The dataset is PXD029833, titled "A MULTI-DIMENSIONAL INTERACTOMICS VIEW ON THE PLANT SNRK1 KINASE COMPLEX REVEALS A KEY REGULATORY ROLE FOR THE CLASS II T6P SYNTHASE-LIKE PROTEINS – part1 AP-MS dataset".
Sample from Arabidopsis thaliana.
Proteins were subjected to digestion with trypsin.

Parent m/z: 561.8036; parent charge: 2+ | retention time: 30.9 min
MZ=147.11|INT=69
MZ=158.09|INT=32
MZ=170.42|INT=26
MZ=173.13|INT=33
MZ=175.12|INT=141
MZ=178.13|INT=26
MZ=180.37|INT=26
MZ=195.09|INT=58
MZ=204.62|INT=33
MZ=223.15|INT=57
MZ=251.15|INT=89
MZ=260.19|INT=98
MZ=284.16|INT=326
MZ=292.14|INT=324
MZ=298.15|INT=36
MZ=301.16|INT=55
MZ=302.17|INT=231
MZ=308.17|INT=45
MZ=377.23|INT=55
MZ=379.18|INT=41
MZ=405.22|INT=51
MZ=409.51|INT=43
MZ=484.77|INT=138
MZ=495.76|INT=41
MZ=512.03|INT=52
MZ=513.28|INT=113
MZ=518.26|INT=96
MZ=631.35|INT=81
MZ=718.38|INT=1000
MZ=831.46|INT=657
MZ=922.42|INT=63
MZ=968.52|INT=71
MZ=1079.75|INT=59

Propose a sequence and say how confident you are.
PGHLSLSQQR (0.99)

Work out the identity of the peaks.
y6	718.38
y7	831.46
b3	292.14
y1	175.12
y8++	484.77
y9++	513.28
y4	518.26
int. HL	251.15
y5	631.35
y8	968.52
int. GH	195.09
int. HL-CO	223.15
a4	377.23
b4	405.22
int. GHL	308.17
y1-NH3	158.09

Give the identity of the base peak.
The peak at m/z 718.38 comes from y6, that is, the last 6 residues (SLSQQR), charge 1+.

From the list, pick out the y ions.
y1, y4, y5, y6, y7, y8 and y9.

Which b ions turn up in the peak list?
b3 and b4.

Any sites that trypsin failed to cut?
Missed sites: 0.